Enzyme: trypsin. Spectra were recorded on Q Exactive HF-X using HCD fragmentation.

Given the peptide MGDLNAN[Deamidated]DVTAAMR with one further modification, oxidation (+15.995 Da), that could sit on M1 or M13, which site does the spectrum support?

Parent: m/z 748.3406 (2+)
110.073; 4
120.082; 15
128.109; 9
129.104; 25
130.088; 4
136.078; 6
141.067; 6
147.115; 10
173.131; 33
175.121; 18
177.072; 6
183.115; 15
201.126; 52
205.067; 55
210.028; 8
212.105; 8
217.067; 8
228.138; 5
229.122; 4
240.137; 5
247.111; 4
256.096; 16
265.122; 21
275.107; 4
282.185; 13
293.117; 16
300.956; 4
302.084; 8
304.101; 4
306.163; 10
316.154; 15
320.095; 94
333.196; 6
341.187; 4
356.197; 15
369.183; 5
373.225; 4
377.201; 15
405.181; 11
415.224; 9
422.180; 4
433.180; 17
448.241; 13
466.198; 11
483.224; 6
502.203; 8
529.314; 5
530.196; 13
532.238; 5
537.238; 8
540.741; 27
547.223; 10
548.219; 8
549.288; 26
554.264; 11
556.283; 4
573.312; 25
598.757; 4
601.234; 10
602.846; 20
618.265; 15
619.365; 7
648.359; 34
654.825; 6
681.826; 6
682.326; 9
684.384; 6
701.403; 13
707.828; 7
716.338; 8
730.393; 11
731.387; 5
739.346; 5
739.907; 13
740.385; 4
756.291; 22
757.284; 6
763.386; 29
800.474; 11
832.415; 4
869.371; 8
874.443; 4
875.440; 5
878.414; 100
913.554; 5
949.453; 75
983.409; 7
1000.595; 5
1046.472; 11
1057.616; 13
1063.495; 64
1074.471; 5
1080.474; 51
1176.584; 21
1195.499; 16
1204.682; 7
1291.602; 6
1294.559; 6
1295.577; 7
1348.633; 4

The residue carrying it is M1: M[Oxidation]GDLNAN[Deamidated]DVTAAMR. When tested against b3+ at 320.095, y8+ at 878.414 and y9+ at 949.453, the placement at M1 holds and the placement at M13 does not.

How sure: 99%
Marked peaks:
878.414,y8+
320.095,b3+
949.453,y9+
1063.495,y10+
205.067,b2+
201.126,internal-VT
648.359,y6+
173.131,internal-VT-CO
763.386,y7+
549.288,y5+
1176.584,y11+
175.121,y1+
433.180,b4+
256.096,b3-CH4SO+
183.115,internal-VT-H2O
377.201,y3+
618.265,b6+
316.154,internal-DVT
448.241,y4+
530.196,b5-NH3+
1046.472,y10-NH3+
554.264,b6-CH4SO+
601.234,b6-NH3+
547.223,b5+
306.163,y2+
716.338,p-CH4SO++
302.084,b3-H2O+
483.224,b5-CH4SO+
177.072,a2+
1291.602,y12+
141.067,b2-CH4SO+
228.138,internal-LN
369.183,b4-CH4SO+
229.122,internal-DL
1348.633,y13+